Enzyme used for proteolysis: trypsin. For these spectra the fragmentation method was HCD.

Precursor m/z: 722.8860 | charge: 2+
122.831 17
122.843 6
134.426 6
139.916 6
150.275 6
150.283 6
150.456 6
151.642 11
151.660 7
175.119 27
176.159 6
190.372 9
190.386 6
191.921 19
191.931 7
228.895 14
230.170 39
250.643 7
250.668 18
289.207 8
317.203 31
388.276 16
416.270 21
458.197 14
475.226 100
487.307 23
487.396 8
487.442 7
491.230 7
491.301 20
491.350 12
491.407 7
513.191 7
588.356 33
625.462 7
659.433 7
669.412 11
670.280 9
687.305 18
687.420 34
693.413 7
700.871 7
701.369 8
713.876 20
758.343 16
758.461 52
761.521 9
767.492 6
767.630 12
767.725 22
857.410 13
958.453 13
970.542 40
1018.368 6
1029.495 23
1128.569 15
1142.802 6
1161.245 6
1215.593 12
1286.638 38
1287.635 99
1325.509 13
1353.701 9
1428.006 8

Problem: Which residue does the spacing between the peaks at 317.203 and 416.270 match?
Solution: The peaks are 99.067 apart, matching valine (V) with residue mass 99.068.

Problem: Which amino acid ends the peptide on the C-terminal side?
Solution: Arginine, symbol R.

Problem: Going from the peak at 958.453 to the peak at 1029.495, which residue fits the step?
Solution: A difference of 71.042 is observed; it matches alanine (A), residue mass 71.037.

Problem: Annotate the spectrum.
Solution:
mz,ion
175.119,y1
475.226,y4
687.305,y6
758.343,y7
857.410,y8
958.453,y9
1029.495,y10
1128.569,y11
317.203,b1
416.270,b2
487.307,b3
588.356,b4
687.420,b5
758.461,b6
970.542,b8
458.197,y4-NH3
670.280,y6-NH3
669.412,b5-H2O
289.207,a1
388.276,a2
659.433,a5
713.876,prec-H2O++
513.191,internal PDNGE
230.170,whole tag

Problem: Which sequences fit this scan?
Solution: [+229.1629]-SVATVAPDNGER
P(correct): 99%

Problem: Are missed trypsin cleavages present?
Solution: None were missed.

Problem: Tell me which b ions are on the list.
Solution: b1, b2, b3, b4, b5, b6 and b8.

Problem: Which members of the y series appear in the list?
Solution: y1, y4, y6, y7, y8, y9, y10 and y11.

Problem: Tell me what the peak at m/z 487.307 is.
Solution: The annotation at m/z 487.307 is b3, which stands for the first 3 residues (SVA), charge 1+.